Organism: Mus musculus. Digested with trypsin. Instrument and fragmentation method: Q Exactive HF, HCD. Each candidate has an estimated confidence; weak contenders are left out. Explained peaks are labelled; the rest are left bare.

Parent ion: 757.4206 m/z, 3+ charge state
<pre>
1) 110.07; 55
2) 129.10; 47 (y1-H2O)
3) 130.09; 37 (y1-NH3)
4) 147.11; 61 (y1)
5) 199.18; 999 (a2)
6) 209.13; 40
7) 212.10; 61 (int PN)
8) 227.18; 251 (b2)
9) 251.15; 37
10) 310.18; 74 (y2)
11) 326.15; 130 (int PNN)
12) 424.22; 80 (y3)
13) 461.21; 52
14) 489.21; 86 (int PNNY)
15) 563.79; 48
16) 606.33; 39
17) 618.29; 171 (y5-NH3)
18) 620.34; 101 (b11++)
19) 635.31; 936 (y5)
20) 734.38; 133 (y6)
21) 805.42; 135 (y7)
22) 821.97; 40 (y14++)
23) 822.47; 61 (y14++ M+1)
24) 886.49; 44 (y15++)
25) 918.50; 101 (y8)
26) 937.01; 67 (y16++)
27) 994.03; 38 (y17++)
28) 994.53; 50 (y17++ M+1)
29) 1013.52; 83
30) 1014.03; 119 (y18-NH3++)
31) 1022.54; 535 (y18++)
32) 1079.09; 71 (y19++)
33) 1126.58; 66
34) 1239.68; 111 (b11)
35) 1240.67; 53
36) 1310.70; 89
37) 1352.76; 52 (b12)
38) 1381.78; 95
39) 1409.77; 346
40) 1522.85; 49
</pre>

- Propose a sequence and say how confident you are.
  IIGNTENLVRELLAVPNNYK (0.99)

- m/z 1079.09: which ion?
  The identity of the m/z 1079.09 peak is y19++: the last 19 residues (IGNTENLVRELLAVPNNYK), charge 2+.